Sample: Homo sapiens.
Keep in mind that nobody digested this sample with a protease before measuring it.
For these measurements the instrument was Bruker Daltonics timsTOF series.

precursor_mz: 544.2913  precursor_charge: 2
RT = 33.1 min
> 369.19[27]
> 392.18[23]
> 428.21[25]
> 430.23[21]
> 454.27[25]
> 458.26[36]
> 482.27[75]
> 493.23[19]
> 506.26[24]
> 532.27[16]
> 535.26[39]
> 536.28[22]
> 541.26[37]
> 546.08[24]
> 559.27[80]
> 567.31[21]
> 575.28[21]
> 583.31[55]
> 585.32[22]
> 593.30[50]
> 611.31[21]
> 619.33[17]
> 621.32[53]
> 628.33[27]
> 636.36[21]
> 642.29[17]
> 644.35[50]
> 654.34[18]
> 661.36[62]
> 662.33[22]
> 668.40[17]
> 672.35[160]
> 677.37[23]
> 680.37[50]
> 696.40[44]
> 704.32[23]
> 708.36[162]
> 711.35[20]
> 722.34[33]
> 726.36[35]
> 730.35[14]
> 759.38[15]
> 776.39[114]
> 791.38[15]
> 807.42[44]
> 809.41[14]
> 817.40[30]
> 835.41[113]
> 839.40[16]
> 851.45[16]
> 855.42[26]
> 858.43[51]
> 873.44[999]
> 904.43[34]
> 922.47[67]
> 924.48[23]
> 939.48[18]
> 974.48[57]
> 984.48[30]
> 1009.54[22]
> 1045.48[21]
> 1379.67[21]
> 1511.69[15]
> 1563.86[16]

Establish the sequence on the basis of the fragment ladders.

The precursor ion (m/z 544.2913, charge 2+) has a neutral mass of 1086.568 Da.

y ladder from the C-terminus, baseline water + proton = 19.018:
y 392.18: +373.16 = an unread stretch
y 661.36: +269.18 = maybe L/I + R; order not shown
y 776.39: +115.03 = D
y 873.44: +97.05 = P
y 974.48: +101.04 = T
Subtracting the last y ion from MH+: 113.10 = L/I

The b ions, taken from the N-terminus, build up from a proton (1.007):
b 583.31: +582.30 = an unread stretch
b 696.40: +113.09 = L/I
Step from the final b ion to the whole peptide (MH+ - H2O): 373.16 = an unread stretch

b 583.31 plus y 661.36 differs from the neutral mass plus two protons by 156.09 = R

Reading, N- to C-terminus: LTPDRL<373.16> (unresolved stretches are given as masses). L stands for leucine or isoleucine, which have the same mass.

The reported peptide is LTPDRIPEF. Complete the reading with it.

PEF weighs 373.164, for the gap of 373.16.
Calculated mass 1086.571 Da; observed 1086.568 Da.

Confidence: high, 99%
Fragment assignments: 369.19 is internal PDR | 392.18 is y3 | 428.21 is y7-H2O++ | 482.27 is internal PDRI | 583.31 is b5 | 661.36 is y5 | 668.40 is a6 | 696.40 is b6 | 708.36 is internal PDRIPE | 776.39 is y6 | 855.42 is y7-H2O | 873.44 is y7 | 922.47 is b8 | 974.48 is y8